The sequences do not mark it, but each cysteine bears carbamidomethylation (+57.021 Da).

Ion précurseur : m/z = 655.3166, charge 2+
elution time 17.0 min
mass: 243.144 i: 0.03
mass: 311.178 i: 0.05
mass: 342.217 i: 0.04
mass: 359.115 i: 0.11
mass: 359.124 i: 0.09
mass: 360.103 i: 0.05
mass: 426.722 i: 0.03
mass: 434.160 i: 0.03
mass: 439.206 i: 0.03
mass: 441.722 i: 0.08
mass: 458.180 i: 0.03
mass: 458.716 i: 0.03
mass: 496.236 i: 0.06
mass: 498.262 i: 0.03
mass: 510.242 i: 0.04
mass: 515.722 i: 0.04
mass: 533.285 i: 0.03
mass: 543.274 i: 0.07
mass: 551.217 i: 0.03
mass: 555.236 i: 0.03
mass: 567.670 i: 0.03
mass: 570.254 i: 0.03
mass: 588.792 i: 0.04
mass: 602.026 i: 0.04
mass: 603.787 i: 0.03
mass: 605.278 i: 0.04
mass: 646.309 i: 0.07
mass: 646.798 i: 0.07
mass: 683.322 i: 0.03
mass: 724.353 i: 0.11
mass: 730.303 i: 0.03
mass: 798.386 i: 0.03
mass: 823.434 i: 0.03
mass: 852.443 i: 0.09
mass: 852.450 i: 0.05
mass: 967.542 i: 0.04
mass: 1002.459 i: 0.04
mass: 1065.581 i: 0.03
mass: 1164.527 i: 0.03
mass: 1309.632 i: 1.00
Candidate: DENVKLDGEYK
Conf.: high
Mods: none | Chemical formula: C56H88N14O22 | Calculated mass: 1308.6198 Da | Share of listed intensity explained: 24% | Bonds covered: 6 of 10 | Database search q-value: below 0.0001 | From protein: Succinylglutamate desuccinylase/Aspartoacylase catalytic domain-containing protein (BruAb1_0312, Q57F72) | Location: 248-258 | Organism: Brucella abortus | Order not fixed by the main ion series: D1-E2, L6-D7, E9-K11
Marked peaks: 359.115 (b3); 426.722 (y7(2+)); 439.206 (y3); 458.180 (b4); 496.236 (y4); 533.285 (y9(2+)); 588.792 (y10-H2O(2+)); 646.309 (prec-H2O(2+)); 646.798 (prec-NH3(2+)); 724.353 (y6); 852.443 (y7)

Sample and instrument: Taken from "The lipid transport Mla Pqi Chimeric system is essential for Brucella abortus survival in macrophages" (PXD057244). Sampled organism(s): Brucella abortus. Experimental condition: material: cell lysate; extract: Strep-tag affinity pull-down of MpcA (MagStrep XT beads). Proteins were subjected to digestion with trypsin. Analysis was carried out on timsTOF Pro.